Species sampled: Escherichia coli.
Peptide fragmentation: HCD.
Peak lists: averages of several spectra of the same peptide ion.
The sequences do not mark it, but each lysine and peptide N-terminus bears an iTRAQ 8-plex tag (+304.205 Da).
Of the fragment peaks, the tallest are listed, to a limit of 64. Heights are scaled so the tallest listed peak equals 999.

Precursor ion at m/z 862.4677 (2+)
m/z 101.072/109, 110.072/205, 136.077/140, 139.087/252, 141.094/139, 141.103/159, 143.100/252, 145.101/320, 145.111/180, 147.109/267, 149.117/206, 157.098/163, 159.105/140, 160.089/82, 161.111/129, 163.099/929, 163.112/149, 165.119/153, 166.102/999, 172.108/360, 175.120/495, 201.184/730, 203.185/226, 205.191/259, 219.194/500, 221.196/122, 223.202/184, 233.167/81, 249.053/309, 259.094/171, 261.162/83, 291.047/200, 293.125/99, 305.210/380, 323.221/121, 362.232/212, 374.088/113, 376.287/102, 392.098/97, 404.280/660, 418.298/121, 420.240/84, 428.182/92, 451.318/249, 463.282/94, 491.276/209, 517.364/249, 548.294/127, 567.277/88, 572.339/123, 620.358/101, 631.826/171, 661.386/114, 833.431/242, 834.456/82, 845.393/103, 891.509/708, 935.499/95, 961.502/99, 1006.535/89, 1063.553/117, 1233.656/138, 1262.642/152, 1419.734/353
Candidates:
1. GEGLGN(+0.98)QFLTNIR (very strong)
Elemental formula: C68[13C]7H122N21[15N]O24
Intensity explained: 24%
Bond coverage: 8 of 12
Organism: Escherichia coli
Residues the ladder does not order: F8-I12
Explained peaks:
ion	m/z
y1	175.120
y7	891.509
y8	1006.535
y9	1063.553
y11	1233.656
b1	362.232
b2	491.276
b3	548.294
b4	661.386
b6	833.431
b7	961.502
b11-NH3	1419.734
a2	463.282
Q immonium	101.072
whole tag	305.210